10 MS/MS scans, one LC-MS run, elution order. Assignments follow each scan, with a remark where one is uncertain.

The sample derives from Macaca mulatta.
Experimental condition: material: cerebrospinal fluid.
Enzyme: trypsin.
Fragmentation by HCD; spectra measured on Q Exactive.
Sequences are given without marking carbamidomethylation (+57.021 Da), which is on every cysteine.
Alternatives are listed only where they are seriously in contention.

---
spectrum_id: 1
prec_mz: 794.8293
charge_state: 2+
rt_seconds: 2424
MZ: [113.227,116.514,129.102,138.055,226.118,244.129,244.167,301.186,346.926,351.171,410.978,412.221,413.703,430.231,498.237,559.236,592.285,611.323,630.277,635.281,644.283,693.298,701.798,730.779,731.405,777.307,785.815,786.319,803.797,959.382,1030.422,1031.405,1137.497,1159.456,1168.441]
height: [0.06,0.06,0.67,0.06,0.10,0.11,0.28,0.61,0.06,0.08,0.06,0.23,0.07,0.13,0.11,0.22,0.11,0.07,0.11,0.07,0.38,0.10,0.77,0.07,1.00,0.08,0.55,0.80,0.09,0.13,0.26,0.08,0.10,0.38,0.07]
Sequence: ADDKEACFAEEGPK + a sodium ion in place of a proton (+21.982 Da) (site open) - good, 90%
Interpreted peaks:
y1-H2O	129.102
internal DK	244.129
y2	244.167
y3	301.186
y4-H2O	412.221
y4	430.231
b5	559.236
b6	630.277
y11-H2O^2+	635.281
y11^2+	644.283
y12-NH3^2+	693.298
y12^2+	701.798
precursor-H2O^2+	785.815
precursor-NH3^2+	786.319
y8	959.382
y9	1030.422
b10	1159.456

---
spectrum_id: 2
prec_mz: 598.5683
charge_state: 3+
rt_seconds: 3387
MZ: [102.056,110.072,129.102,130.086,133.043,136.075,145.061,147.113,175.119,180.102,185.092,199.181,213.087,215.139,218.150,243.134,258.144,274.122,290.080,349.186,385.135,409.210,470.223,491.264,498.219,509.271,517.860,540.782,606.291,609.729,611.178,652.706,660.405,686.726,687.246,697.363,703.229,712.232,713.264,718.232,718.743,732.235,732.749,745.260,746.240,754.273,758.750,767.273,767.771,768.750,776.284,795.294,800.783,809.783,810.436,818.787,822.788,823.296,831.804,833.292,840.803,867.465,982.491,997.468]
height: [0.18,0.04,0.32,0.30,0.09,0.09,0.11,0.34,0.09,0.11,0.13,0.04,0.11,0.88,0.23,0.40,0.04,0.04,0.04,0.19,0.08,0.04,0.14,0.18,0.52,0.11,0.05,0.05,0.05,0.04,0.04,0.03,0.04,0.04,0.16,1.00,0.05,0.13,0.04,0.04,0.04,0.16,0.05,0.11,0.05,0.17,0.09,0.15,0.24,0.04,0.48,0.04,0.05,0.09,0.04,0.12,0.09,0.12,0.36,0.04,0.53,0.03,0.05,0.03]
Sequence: IECESAETTEDCIAK with a calcium ion in place of two protons (+37.947 Da) (unlocalised) - tentative, 40% or something else - tentative, 60%
Interpreted peaks:
E immonium	102.056
y1-H2O	129.102
y1-NH3	130.086
C(cam) immonium	133.043
y1	147.113
a2	215.139
y2	218.150
b2	243.134
internal CI	274.122
internal EC	290.080
y4	491.264
y13^3+	517.860
y5	606.291
y13-H2O^2+	767.273
y13-NH3^2+	767.771
y13^2+	776.284
y14-H2O^2+	831.804
y14^2+	840.803

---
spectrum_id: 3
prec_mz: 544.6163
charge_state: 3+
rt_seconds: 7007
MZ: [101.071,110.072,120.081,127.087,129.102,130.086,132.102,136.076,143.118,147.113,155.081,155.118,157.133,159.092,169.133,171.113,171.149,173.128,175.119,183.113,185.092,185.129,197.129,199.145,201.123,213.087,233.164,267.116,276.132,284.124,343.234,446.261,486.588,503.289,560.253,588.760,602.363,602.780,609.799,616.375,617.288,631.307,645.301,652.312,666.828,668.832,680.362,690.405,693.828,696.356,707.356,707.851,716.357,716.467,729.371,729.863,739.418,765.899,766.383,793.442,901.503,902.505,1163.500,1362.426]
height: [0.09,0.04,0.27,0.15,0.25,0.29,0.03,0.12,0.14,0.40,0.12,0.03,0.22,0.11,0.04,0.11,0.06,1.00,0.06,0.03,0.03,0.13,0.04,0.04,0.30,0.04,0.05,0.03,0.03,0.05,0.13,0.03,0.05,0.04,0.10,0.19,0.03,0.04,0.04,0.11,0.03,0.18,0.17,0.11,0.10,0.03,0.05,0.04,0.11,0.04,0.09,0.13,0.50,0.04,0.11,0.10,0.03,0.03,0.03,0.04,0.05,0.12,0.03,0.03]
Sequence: TVVVNIENPDGIPVK, carrying a calcium ion in place of two protons (+37.947 Da) at an undetermined site - tentative, 40% or something else - tentative, 60%
Interpreted peaks:
y1-H2O	129.102
y1-NH3	130.086
internal GI-CO	143.118
y1	147.113
internal PV-CO	169.133
internal GI	171.113
internal VV-CO	171.149
a2	173.128
b2-H2O	183.113
internal PD-CO	185.092
internal PV	197.129
internal VV	199.145
b2	201.123
internal PD	213.087
y3	343.234
y11^2+	617.288
y12^2+	666.828
y13-H2O^2+	707.356
y13-NH3^2+	707.851
y13^2+	716.357
y14^2+	765.899

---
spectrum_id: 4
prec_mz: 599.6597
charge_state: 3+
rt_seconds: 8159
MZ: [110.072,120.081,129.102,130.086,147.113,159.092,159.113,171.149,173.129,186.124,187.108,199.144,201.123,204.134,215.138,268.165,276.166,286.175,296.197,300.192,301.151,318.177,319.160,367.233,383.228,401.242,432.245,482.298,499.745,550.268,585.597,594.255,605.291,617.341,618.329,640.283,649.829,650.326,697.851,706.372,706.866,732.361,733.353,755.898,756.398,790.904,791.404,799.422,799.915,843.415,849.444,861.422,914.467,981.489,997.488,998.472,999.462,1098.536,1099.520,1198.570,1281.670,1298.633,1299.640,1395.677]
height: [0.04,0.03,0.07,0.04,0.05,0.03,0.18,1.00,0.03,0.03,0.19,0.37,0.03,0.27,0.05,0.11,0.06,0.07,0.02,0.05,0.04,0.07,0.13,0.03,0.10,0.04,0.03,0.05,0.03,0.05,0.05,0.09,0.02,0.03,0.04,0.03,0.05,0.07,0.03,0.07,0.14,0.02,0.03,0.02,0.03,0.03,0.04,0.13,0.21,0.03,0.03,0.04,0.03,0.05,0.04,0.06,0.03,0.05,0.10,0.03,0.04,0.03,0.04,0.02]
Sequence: VVSVLTVTHQDWLN(deam)GK - good, 90%
Interpreted peaks:
H immonium	110.072
y1-H2O	129.102
y1-NH3	130.086
y1	147.113
W immonium	159.092
a2	171.149
internal TV-CO	173.129
y2-H2O	186.124
y2-NH3	187.108
b2	199.144
internal TV	201.123
y2	204.134
internal LT	215.138
b3-H2O	268.165
b3	286.175
internal SVL	300.192
y5-NH3^2+	301.151
y3	319.160
b4-H2O	367.233
internal SVLT	401.242
y4	432.245
y8^2+	499.745
y9^2+	550.268
y5	618.329
y11^2+	650.326
y12-H2O^2+	697.851
y12^2+	706.866
y6	733.353
y13^2+	756.398
y14-H2O^2+	790.904
y14-NH3^2+	791.404
y14^2+	799.915
y7-H2O	843.415
y15^2+	849.444
y7	861.422
y8	998.472
y9	1099.520
y10	1198.570
y11	1299.640
y12-NH3	1395.677

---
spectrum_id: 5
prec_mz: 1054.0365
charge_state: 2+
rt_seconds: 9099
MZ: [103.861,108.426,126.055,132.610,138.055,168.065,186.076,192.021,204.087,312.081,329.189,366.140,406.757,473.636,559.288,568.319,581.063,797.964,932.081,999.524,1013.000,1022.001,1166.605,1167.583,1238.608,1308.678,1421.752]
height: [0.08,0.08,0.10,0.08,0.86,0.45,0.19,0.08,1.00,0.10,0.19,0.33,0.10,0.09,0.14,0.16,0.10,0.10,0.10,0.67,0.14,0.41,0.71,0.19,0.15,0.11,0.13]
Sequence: EEQGAAVLAAPSWDLPAAPGR isolated at M+1 - fair, 80% or something else - speculative, 20%
Interpreted peaks:
y3	329.189
y6	568.319
y11	1166.605
y13	1308.678
y14	1421.752

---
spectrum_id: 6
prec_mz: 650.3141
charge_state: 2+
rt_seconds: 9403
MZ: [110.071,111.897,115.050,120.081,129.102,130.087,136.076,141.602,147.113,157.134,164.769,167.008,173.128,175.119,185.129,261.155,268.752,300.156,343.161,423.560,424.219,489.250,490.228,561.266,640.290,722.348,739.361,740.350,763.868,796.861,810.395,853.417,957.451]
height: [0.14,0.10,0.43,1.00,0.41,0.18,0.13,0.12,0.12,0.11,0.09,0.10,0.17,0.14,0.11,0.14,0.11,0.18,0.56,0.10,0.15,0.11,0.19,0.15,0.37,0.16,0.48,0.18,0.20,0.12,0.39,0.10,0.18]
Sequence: (carb)-ALDFAVSEYNK - good, 90%
Interpreted peaks:
b1	115.050
F immonium	120.081
y1-H2O	129.102
y1-NH3	130.087
Y immonium	136.076
y1	147.113
y2	261.155
b3	343.161
y3	424.219
b4	490.228
b5	561.266
y5	640.290
y6	739.361
y7	810.395

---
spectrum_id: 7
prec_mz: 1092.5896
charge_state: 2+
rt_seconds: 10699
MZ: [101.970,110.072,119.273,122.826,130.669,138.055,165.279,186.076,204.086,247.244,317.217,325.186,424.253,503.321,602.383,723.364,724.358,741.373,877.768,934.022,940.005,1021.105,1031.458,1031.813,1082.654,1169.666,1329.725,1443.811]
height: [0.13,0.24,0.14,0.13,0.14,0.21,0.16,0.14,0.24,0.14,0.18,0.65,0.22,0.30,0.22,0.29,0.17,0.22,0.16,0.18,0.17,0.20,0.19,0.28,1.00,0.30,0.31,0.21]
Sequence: DTTPLNVLCSPGVQVVSVGIK isolated at M+1 - good, 90%
Interpreted peaks:
y3	317.217
internal PLN	325.186
internal PLNV	424.253
y5	503.321
y6	602.383
b7-H2O	723.364
b7-NH3	724.358
b7	741.373
y11	1082.654
y12	1169.666
y13	1329.725

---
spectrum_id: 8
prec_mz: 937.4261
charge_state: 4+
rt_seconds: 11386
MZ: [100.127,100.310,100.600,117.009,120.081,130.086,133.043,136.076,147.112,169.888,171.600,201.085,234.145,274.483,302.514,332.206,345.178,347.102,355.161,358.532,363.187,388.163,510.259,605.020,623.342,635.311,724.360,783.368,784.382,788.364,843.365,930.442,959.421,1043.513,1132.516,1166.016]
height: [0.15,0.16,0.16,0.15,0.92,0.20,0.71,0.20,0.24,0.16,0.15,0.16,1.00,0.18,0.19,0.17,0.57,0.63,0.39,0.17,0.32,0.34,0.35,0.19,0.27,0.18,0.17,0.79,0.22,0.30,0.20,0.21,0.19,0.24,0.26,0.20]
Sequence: ADCVQTLLLDQQRMFGSSVTDCSSNFCLFESK isolated at M+3 - tentative, 55% or ADCVQTLLLDQQRMFGSSVTDCSSN(deam)FCLFESK isolated at M+2 - speculative, 25% or something else - speculative, 20%
A deamidated peptide is hard to tell from a heavier isotope of the unmodified one.
Interpreted peaks for the leading candidate:
F immonium	120.081
y1-NH3	130.086
C(cam) immonium	133.043
y1	147.112
y2	234.145
y3-H2O	345.178
b3	347.102
y3	363.187
internal CVQ	388.163
y4	510.259
y5	623.342
y6	783.368
b7	788.364
y7	930.442

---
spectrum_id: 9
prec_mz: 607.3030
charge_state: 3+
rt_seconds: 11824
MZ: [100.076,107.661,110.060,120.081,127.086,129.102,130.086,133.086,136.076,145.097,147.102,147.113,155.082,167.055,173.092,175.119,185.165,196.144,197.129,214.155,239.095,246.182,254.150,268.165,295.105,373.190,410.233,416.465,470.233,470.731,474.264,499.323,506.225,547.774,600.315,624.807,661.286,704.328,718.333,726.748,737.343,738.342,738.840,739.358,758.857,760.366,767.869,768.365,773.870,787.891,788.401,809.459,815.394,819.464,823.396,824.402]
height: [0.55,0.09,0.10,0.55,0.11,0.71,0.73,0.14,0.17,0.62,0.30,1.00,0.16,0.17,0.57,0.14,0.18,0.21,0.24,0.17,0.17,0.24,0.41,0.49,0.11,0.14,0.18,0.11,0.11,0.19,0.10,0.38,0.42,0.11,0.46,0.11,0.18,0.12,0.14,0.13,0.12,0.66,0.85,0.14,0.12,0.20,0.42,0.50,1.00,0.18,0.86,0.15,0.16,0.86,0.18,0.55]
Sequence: ATLVCLISDFYPGVVK + a calcium ion in place of two protons (+37.947 Da) (site open) - tentative, 40% or something else - tentative, 60%
Interpreted peaks:
F immonium	120.081
y1-H2O	129.102
y1-NH3	130.086
Y immonium	136.076
a2	145.097
y1	147.113
b2-H2O	155.082
b2	173.092
y2	246.182
internal PGV	254.150
b3-H2O	268.165
internal LVC	373.190
y5	499.323
y12^2+	718.333
y13-H2O^2+	758.857
y13^2+	767.869
y13^2+ 13C	768.365
y7	809.459

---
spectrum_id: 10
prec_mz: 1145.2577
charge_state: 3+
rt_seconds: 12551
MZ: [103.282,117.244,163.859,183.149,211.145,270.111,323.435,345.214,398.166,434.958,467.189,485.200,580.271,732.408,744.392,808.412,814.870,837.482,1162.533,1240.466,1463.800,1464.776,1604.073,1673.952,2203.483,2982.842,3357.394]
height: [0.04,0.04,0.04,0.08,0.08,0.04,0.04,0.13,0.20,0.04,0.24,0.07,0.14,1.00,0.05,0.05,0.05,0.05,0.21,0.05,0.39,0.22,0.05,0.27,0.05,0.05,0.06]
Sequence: VTSVDM(ox)GSQQLPDGQSLPIPPVILAELGNDPTK isolated at M+1 - tentative, 60% or something else - tentative, 40%
Interpreted peaks:
internal LP-CO	183.149
internal LP	211.145
internal PDG	270.111
y3	345.214
internal PDGQ	398.166
internal PDGQS	485.200
y14^2+	732.408
y7	744.392
y16^2+	837.482
b11	1162.533
y14	1463.800
y16	1673.952